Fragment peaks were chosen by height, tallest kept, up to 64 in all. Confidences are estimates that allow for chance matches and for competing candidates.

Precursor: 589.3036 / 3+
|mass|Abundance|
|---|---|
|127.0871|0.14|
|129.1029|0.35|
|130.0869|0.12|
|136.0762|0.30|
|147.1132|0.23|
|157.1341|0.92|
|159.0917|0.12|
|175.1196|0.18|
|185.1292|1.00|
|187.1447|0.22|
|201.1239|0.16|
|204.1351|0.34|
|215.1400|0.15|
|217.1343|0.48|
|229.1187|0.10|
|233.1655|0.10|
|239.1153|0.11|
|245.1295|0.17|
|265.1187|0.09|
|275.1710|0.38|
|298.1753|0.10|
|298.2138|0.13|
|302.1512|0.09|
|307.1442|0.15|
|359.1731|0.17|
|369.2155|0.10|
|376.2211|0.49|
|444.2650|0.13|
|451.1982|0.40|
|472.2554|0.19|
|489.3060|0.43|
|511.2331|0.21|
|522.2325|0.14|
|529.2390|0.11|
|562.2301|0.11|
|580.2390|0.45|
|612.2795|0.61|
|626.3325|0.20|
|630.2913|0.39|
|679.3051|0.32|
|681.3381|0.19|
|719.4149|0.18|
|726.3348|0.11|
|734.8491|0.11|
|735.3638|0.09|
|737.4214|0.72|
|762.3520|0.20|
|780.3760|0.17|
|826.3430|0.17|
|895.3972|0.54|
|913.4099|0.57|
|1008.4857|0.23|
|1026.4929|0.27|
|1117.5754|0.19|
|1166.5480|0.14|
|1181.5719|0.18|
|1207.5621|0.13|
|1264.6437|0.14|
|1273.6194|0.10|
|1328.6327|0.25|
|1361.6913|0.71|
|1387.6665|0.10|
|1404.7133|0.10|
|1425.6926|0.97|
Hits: no peptide assigned
Neutral mass: 1764.889 Da

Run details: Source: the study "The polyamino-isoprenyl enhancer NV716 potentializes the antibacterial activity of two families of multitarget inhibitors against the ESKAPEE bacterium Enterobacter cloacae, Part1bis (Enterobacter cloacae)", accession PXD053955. Taxon: Enterobacter cloacae. Protein digestion was performed with trypsin. Tandem mass spectra were obtained on Q Exactive Plus. Fragment m/z values are singly charged equivalents where a charge could be assigned, and as recorded otherwise.